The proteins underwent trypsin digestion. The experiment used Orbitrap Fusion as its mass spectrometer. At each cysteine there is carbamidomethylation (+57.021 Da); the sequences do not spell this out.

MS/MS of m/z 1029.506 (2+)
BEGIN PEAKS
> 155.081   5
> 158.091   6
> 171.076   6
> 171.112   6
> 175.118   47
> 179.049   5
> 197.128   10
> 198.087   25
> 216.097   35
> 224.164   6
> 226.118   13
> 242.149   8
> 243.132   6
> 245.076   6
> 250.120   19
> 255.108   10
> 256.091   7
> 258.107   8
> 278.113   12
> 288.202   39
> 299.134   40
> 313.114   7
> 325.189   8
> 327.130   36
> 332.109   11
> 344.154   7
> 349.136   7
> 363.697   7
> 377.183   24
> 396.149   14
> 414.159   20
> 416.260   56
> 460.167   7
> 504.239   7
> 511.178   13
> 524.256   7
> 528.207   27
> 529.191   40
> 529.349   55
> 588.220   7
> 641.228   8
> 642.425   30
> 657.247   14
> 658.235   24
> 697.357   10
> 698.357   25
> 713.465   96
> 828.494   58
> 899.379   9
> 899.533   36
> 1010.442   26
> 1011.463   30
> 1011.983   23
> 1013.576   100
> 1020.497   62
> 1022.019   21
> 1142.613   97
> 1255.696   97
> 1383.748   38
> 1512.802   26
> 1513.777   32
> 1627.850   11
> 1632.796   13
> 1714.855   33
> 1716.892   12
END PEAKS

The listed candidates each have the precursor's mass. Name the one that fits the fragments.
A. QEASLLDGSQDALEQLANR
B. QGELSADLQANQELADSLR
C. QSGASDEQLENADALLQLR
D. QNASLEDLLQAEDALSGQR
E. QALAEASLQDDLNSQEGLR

(C)
Totals of matched b and y ions: 2 for A, 2 for B, 17 for C, 1 for D and 2 for E.

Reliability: confident, 99%
Labelled peaks: {"1013.576": "y9", "1142.613": "y10", "1255.696": "y11", "713.465": "y6", "1020.497": "prec-H2O++", "828.494": "y7", "416.260": "y3", "529.349": "y4", "175.118": "y1", "529.191": "b6-NH3", "288.202": "y2", "1383.748": "y12", "899.533": "y8", "327.130": "b4-NH3", "216.097": "b2", "1714.855": "y15", "642.425": "y5", "528.207": "b6-H2O", "1512.802": "y13", "198.087": "b2-H2O", "658.235": "b7-NH3", "414.159": "b5-NH3", "657.247": "b7-H2O", "1627.850": "y14", "332.109": "SDE internal", "255.108": "b3-H2O", "899.379": "b9-NH3", "242.149": "QL internal", "258.107": "EQ internal", "460.167": "SDEQ internal", "344.154": "b4", "256.091": "b3-NH3", "245.076": "DE internal", "243.132": "LE internal", "158.091": "y1-NH3"}